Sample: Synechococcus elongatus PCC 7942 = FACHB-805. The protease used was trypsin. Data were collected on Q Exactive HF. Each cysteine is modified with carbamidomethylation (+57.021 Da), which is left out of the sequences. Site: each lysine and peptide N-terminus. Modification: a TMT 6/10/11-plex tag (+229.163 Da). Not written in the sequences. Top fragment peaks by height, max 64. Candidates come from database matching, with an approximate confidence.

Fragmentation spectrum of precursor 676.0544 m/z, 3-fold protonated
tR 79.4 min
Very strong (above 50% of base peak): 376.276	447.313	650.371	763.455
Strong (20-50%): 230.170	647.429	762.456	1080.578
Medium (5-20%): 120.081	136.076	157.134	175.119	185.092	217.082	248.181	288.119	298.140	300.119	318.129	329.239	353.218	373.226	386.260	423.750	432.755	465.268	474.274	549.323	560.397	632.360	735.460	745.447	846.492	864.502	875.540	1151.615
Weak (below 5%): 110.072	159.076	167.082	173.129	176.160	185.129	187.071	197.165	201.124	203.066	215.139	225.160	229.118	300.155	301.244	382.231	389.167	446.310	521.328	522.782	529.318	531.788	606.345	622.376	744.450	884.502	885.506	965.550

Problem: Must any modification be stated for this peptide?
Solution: No, nothing to report.

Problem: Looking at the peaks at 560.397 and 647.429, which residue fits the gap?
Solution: That is a gap of 87.032, so it matches serine (S) (residue mass 87.032).

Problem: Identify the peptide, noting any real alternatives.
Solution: VGYTITTDAIDSLAK (very strong, 99%)

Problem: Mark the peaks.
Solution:
136.076,imm. Y
157.134,AI-CO internal
159.076,DA-CO internal
173.129,SL-CO internal
185.129,AI internal
187.071,DA internal
201.124,SL internal
203.066,DS internal
215.139,TI internal
217.082,TD internal
229.118,ID internal
230.170,intact tag
288.119,TDA internal
300.119,TTD-H2O internal
300.155,DAI internal
301.244,a1
318.129,TTD internal
329.239,b1
376.276,y1
386.260,b2
389.167,TTDA internal
447.313,y2
521.328,a3
549.323,b3
560.397,y3
622.376,a4
647.429,y4
650.371,b4
735.460,a5
744.450,y5-H2O
745.447,b5-H2O
762.456,y5
763.455,b5
846.492,b6-H2O
864.502,b6
875.540,y6
965.550,b7
1080.578,b8
1151.615,b9

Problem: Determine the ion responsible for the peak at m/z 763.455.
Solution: Peak at m/z 763.455, assigned b5: the first 5 residues (VGYTI), charge 1+.

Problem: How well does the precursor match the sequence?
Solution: Against the calculated m/z of 676.0539, the error is +0.7 ppm.

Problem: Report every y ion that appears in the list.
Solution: y1, y2, y3, y4, y5 and y6.